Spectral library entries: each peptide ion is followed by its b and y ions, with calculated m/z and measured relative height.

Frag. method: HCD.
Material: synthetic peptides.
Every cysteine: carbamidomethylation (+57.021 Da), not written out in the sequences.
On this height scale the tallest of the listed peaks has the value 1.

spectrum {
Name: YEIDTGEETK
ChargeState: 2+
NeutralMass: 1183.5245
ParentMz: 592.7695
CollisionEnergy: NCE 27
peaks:
147.113 0.020 = y1,
248.160 0.060 = y2,
293.113 1.000 = b2,
377.203 0.040 = y3,
406.197 0.050 = b3,
446.717 0.030 = y8^2+,
506.246 0.020 = y4,
521.224 0.030 = b4,
563.267 0.120 = y5,
664.315 0.270 = y6,
779.342 0.520 = y7,
892.426 0.980 = y8,
1021.468 0.150 = y9
}

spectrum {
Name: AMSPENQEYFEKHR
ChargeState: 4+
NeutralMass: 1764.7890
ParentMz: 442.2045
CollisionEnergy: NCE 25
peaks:
175.119 0.218 = y1,
203.085 0.391 = b2,
290.117 0.092 = b3,
312.178 0.264 = y2,
358.696 0.379 = y5^2+,
440.227 0.759 = y6^2+,
492.900 1.000 = y11^3+,
504.749 0.724 = y7^2+,
521.911 0.494 = y12^3+,
568.778 0.218 = y8^2+,
569.315 0.276 = y4,
625.799 0.310 = y9^2+,
690.321 0.322 = y10^2+,
716.384 0.264 = y5,
738.847 0.103 = y11^2+
}

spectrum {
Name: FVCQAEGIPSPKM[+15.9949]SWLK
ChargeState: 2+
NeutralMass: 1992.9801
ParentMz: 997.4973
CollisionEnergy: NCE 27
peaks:
147.113 0.040 = y1,
247.144 0.030 = b2,
260.197 0.030 = y2,
407.175 0.060 = b3,
533.308 0.040 = y4,
535.233 0.070 = b4,
606.270 0.090 = b5,
680.344 0.030 = y5,
735.313 0.080 = b6,
792.334 0.150 = b7,
874.429 0.160 = y15^2+,
905.419 0.200 = b8,
905.491 0.090 = y7,
1089.576 1.000 = y9,
1202.660 0.060 = y10,
1259.682 0.140 = y11,
1388.724 0.100 = y12,
1459.761 0.090 = y13,
1734.798 0.030 = b15
}

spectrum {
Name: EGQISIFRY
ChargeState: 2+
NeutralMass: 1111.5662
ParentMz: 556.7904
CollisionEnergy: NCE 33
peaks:
182.081 0.020 = y1,
187.071 0.010 = b2,
315.130 0.190 = b3,
338.182 0.070 = y2,
428.214 0.010 = b4,
485.251 0.250 = y3,
598.335 0.220 = y4,
685.367 1.000 = y5,
798.451 0.380 = y6,
926.509 0.030 = y7,
983.531 0.030 = y8
}

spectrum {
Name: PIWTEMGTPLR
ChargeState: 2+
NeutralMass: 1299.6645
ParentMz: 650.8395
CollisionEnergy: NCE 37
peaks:
175.119 0.180 = y1,
211.144 0.440 = b2,
385.256 0.170 = y3,
397.223 0.070 = b3,
486.303 0.040 = y4,
498.271 0.050 = b4,
543.325 0.240 = y5,
627.314 0.010 = b5,
674.365 0.400 = y6,
803.408 0.320 = y7,
904.456 0.600 = y8,
1090.535 1.000 = y9,
1203.619 0.150 = y10
}

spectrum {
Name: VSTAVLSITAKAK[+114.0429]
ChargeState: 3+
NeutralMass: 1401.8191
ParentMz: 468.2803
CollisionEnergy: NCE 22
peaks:
187.108 0.240 = b2,
261.156 0.050 = y1,
266.166 0.010 = y4^2+,
316.690 0.200 = y5^2+,
332.193 0.080 = y2,
359.193 0.120 = b4,
373.232 0.090 = y6^2+,
416.748 0.060 = y7^2+,
458.261 0.100 = b5,
460.288 0.140 = y3,
473.290 0.160 = y8^2+,
522.824 0.110 = y9^2+,
531.325 0.420 = y4,
558.343 0.080 = y10^2+,
571.345 0.070 = b6,
608.867 0.190 = y11^2+,
632.373 1.000 = y5,
652.383 0.190 = y12^2+,
658.377 0.080 = b7,
745.457 0.160 = y6,
832.489 0.300 = y7,
945.573 0.110 = y8,
1044.641 0.010 = y9
}

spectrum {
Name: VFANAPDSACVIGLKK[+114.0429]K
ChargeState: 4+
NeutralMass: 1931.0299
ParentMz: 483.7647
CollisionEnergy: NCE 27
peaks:
147.113 0.070 = y1,
247.144 0.300 = b2,
315.719 0.010 = y4^2+,
318.181 0.140 = b3,
344.229 0.030 = y5^2+,
353.883 0.050 = y8^3+,
377.562 0.030 = y9^3+,
389.251 0.100 = y2,
400.771 0.110 = y6^2+,
406.573 0.030 = y10^3+,
432.224 0.270 = b4,
450.305 0.120 = y7^2+,
477.266 1.000 = y12^3+,
500.945 0.050 = y13^3+,
503.261 0.500 = b5,
517.346 0.110 = y3,
530.321 0.800 = y8^2+,
565.839 0.430 = y9^2+,
609.355 0.880 = y10^2+,
630.430 0.060 = y4,
666.869 0.980 = y11^2+,
687.451 0.460 = y5,
715.395 0.820 = y12^2+,
750.914 0.120 = y13^2+,
800.535 0.300 = y6,
802.373 0.030 = b8,
807.935 0.070 = y14^2+,
843.454 0.020 = y15^2+,
899.604 0.090 = y7,
1059.634 0.050 = y8
}

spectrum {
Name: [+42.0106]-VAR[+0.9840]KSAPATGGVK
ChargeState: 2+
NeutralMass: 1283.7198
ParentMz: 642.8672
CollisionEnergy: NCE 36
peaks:
147.113 0.220 = y1,
213.123 0.190 = b2,
303.203 0.050 = y3,
360.224 0.100 = y4,
370.208 0.030 = b3,
412.735 0.030 = b8^2+,
458.267 0.260 = y10^2+,
461.272 0.140 = y5,
629.362 0.780 = y7,
700.399 0.340 = y8,
787.431 1.000 = y9,
915.526 0.670 = y10
}

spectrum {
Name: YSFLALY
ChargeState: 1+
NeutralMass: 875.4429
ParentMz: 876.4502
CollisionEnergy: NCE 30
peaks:
182.081 0.175 = y1,
251.103 0.425 = b2,
295.165 0.325 = y2,
366.202 0.050 = y3,
398.171 1.000 = b3,
511.255 0.375 = b4,
582.292 0.500 = b5
}

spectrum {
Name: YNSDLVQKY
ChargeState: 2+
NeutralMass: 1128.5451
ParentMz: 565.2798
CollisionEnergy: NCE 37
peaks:
182.081 0.213 = y1,
278.114 0.575 = b2,
310.176 1.000 = y2,
365.146 0.074 = b3,
438.235 0.362 = y3,
480.173 0.160 = b4,
537.303 0.245 = y4,
593.257 0.043 = b5,
650.387 0.192 = y5,
692.325 0.021 = b6,
765.414 0.298 = y6,
852.446 0.266 = y7,
948.479 0.043 = b8,
966.489 0.170 = y8
}